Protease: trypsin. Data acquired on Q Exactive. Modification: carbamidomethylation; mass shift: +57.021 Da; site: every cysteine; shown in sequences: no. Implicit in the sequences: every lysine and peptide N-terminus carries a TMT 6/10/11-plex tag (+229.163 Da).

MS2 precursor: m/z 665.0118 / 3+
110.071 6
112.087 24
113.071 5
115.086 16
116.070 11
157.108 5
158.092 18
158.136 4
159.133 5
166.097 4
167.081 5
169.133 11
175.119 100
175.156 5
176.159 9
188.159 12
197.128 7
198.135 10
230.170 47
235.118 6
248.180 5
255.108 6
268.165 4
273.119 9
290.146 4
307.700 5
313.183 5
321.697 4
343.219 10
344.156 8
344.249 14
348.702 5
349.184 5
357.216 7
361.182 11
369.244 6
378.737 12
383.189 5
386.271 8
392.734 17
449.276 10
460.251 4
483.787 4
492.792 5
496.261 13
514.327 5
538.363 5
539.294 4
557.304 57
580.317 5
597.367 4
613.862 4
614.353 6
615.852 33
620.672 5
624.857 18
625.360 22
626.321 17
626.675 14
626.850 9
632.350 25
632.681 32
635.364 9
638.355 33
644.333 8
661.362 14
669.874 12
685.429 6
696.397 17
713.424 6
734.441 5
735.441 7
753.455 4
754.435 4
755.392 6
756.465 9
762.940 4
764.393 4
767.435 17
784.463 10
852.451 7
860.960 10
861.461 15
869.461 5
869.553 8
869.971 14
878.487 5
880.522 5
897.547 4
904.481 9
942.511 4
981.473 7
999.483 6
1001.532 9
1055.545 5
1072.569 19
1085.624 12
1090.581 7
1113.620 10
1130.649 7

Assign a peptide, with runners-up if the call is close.
RAGQAALSERS(ph)PVADR (99%)

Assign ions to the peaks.
mz,ion
175.12,y1+
557.30,y5+
230.17,whole tag
632.68,prec-H3PO4+++ M+1
632.35,prec-H3PO4+++
112.09,immonium R-NH3
625.36,b4-NH3+
158.09,y1-NH3+
392.73,b6++
626.32,y6-H3PO4+
696.40,b5-NH3+
767.44,b6-NH3+
861.46,b15-H3PO4++ M+1
1085.62,a9+
669.87,b11-H3PO4++
169.13,internal PV-CO
361.18,y3+
784.46,b6+
860.96,b15-H3PO4++
1113.62,b9+
449.28,b7++
635.36,b10++
756.47,a6+
626.85,b10-NH3++
273.12,y2-NH3+
869.55,a7+
386.27,b1+
344.16,y3-NH3+
197.13,internal PV
357.22,b5++
713.42,b5+
755.39,y15-H3PO4++
685.43,a5+
492.79,b8++
157.11,y1-H2O+
514.33,b3+
880.52,b7-NH3+
383.19,internal PVAD
313.18,b4-NH3++
348.70,b5-NH3++
290.15,y2+
321.70,b4++
268.17,internal PVA
460.25,y4+
483.79,b8-H2O++
539.29,y5-H2O+
897.55,b7+